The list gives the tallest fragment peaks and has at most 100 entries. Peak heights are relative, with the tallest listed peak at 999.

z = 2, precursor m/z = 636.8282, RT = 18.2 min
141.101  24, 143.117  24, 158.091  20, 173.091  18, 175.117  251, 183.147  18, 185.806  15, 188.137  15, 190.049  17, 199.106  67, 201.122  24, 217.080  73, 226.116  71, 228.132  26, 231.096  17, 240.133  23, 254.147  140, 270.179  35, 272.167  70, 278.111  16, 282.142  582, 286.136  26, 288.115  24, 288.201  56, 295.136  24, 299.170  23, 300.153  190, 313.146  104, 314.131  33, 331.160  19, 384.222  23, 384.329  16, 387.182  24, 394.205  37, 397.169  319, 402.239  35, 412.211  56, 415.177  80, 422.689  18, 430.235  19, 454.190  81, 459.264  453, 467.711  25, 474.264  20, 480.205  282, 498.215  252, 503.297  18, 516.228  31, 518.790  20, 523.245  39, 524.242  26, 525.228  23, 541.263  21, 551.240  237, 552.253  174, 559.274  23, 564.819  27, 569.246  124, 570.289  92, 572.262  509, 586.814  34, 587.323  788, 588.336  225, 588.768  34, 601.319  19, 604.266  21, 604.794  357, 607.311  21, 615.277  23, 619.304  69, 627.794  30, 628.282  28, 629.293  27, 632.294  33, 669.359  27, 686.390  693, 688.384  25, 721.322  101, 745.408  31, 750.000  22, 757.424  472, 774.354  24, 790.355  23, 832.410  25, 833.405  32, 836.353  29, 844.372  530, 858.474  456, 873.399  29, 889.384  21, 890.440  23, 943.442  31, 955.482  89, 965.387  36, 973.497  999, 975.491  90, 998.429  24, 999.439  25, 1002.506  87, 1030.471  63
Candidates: {"(ac)-EKDTAVQGNIR": 0.90, "EK(ac)DTAVQGNIR": 0.05}
Same sequence; the site is what is uncertain.
Modified residues: acetylation on the N-terminus | Elemental formula: C52H89N17O20 | Monoisotopic mass: 1271.6470 Da | Backbone bonds with an ion: 9 of 10 | Protein match: Peflin (PEF1, Q9UBV8) | Protein positions: 259-269
Interpreted peaks for the first candidate: y9 = 973.497 | y5 = 587.323 | y6 = 686.390 | b2-18 = 282.142 | y7 = 757.424 | y8 = 858.474 | y4 = 459.264 | b3-18 = 397.169 | b4-18 = 498.215 | y1 = 175.117 | b2 = 300.153 | b5-18 = 569.246 | y5-17 = 570.289 | y9-18 = 955.482 | b3 = 415.177 | internal-DT = 217.080 | y2 = 288.201 | y3 = 402.239 | b4 = 516.228 | y6-17 = 669.359 | internal-VQ = 228.132 | internal-DTA = 288.115 | a3 = 387.182 | internal-AVQ = 299.170 | b10-17(2+) = 541.263 | y1-17 = 158.091 | internal-TA = 173.091

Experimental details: The sample analysed here came from Homo sapiens. Experimental condition: run type: fraction series; strain: Jurkat; material: cell lysate; extract: ubiquitinated peptides (COFRADIC enrichment); method: Q Exactive. Proteolysis was carried out with trypsin. MS/MS fragmentation: HCD.